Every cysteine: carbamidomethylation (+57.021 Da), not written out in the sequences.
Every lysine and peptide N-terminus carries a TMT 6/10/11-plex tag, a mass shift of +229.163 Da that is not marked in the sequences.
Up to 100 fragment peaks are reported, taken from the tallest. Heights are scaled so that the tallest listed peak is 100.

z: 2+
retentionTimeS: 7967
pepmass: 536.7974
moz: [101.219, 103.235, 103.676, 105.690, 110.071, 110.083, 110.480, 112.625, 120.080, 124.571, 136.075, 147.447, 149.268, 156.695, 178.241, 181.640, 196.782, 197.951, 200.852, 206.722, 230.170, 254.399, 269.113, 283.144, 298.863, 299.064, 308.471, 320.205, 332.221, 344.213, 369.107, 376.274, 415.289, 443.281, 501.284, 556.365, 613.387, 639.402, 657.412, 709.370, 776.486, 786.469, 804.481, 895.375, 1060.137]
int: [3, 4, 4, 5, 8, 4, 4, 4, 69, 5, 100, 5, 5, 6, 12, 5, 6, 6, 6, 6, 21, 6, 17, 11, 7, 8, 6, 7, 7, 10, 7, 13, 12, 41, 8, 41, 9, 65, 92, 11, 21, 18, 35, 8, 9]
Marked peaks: y2 +YS at 269.113, b1 +N at 344.213, b2 +V at 443.281, b3 +L at 556.365, b4 +T at 657.412, b5 +F at 804.481, b4-H2O at 639.402, b5-H2O at 786.469, a2 at 415.289, a5 at 776.486, immonium F at 120.080, immonium Y at 136.075, whole tag at 230.170
Candidate peptides:
  NVLTFYS [0.95]
Modified residues: only the fixed ones
Error: -0.1 ppm
Share of listed intensity explained: 72%
Bond coverage: 5 of 6
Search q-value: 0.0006
Source protein: Solute carrier family 12 member 1 (SLC12A1, A0ABI7XXG8)
Location: 1126-1132
Taxon: Felis catus
Neutral mass: 1071.580 Da

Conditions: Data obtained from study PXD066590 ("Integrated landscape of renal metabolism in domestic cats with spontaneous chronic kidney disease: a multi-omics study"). This sample is of Felis catus origin. Conditions of this sample: material: kidney medulla. The peptides result from digestion with trypsin. Data were collected on Orbitrap Fusion Lumos.